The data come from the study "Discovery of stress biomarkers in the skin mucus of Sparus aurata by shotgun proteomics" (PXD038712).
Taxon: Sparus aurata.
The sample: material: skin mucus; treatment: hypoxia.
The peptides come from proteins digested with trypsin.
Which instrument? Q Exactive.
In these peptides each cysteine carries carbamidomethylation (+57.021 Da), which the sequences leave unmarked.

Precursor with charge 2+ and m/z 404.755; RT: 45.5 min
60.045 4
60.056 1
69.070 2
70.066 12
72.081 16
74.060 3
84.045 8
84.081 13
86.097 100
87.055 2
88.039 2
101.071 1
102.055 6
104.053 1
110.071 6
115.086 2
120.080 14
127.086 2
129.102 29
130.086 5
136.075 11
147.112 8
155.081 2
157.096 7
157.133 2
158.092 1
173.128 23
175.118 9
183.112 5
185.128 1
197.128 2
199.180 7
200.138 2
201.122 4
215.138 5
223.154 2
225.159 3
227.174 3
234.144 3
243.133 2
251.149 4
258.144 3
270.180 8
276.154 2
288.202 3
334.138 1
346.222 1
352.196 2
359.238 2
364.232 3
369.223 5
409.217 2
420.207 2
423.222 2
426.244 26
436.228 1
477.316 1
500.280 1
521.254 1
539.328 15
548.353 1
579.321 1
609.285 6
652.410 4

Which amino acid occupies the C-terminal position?
Arginine, R.

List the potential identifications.
GVILGPPR - firm

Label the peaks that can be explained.
y1+ +R	175.118
y3+ +PP	369.223
y4+ +G	426.244
y5+ +L	539.328
y6+ +I	652.410
b2+ +GV	157.096
b3+ +I	270.180
y1-NH3+	158.092
y3-NH3+	352.196
y4-NH3+	409.217
a2+	129.102
int. GP-CO	127.086
int. GP	155.081
int. IL-CO	199.180
int. IL	227.174
P immonium	70.066
V immonium	72.081
L/I immonium	86.097
Further peaks fit a co-eluting peptide: HLILAAATGESK (3+), giving y1+ 147.112, y2+ 234.144, b2+ 251.149, b3+ 364.232, y4+ 420.207, b4+ 477.316, y5+ 521.254, b5+ 548.353